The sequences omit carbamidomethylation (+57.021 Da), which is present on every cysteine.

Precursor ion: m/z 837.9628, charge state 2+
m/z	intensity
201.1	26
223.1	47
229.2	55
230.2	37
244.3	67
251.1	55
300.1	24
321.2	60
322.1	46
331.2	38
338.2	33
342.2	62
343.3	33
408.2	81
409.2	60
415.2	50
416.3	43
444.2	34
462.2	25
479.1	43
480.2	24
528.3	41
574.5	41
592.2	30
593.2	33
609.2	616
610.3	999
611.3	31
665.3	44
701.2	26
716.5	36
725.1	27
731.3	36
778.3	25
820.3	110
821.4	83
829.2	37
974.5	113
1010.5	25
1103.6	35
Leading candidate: KSDIQEPVIHIGNPK
Probability: 0.90
Mods: none
Elemental formula: C74H123N21O23
Calculated monoisotopic mass: 1673.9101 Da
Explained intensity: 12%
Taxon: Bacillus subtilis
Observed mass: 1673.911 Da
Stretches of unproven order: K1-D3, P7-I9, G12-K15
Fragment matches: 331.2 b3+, 415.2 y4+, 444.2 b4+, 528.3 y5+, 665.3 y6+, 701.2 b6+, 974.5 y9+, 1010.5 b9+, 1103.6 y10+

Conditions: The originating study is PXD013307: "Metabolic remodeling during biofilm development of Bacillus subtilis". The sample was sourced from Bacillus subtilis subsp. subtilis NCIB 3610 = ATCC 6051 = DSM 10. Recorded for this sample: strain: NCIB 3610; material: pellicle biofilm cells; time: 28 h. Enzymatic digestion was performed using trypsin. Frag. method: HCD. Fragment m/z values are accurate only to about 0.5.